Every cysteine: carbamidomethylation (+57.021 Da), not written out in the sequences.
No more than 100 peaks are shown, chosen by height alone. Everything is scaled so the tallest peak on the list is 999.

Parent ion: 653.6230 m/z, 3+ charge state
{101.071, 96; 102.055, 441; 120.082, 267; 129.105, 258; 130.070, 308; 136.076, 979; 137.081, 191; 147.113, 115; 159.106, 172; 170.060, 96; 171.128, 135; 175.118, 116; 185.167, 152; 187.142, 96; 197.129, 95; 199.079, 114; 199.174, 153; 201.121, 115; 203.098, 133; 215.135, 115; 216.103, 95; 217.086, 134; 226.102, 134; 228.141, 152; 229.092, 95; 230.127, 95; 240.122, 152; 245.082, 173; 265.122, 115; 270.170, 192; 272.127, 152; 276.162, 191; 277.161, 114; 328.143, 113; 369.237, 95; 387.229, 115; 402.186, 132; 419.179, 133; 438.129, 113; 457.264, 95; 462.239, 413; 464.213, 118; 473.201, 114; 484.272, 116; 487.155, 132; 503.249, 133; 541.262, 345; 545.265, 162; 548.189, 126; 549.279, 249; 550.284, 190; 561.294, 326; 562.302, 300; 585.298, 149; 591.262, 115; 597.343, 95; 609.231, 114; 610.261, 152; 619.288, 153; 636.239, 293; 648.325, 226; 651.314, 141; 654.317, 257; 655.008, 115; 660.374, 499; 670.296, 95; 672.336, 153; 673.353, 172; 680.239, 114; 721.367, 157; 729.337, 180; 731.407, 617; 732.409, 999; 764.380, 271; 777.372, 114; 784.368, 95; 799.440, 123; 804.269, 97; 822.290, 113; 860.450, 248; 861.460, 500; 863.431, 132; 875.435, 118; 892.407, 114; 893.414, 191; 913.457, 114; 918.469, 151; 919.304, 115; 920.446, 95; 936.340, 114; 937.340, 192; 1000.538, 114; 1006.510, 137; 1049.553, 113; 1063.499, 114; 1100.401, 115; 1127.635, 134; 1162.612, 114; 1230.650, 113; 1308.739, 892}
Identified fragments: [(102.06, "E immonium"), (130.07, "y2-NH3++"), (136.08, "Y immonium"), (147.11, "y1"), (217.09, "a2"), (245.08, "b2"), (276.16, "y2"), (462.24, "y3"), (503.25, "y8-H2O++"), (561.29, "y4"), (636.24, "b5"), (660.37, "y5"), (731.41, "y6"), (804.27, "b7-H2O"), (822.29, "b7"), (860.45, "y7"), (919.30, "b8-NH3"), (936.34, "b8"), (1006.51, "y8-NH3")]
ID: DENNYEGNYEAVVWEK, fairly high
Modifications: none; Matched intensity: 29%; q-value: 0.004; From protein: Cysteine proteinase inhibitor 5-like (E6C27_scaffold529G00310, A0A5A7TBL3); Species: Cucumis melo; Order taken from the database: D1-E2, N3-Y5, E6-G7

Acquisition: In terms of species, the sample is from Cucumis melo var. momordica. Protease: trypsin. Note that the instrument was TripleTOF 5600.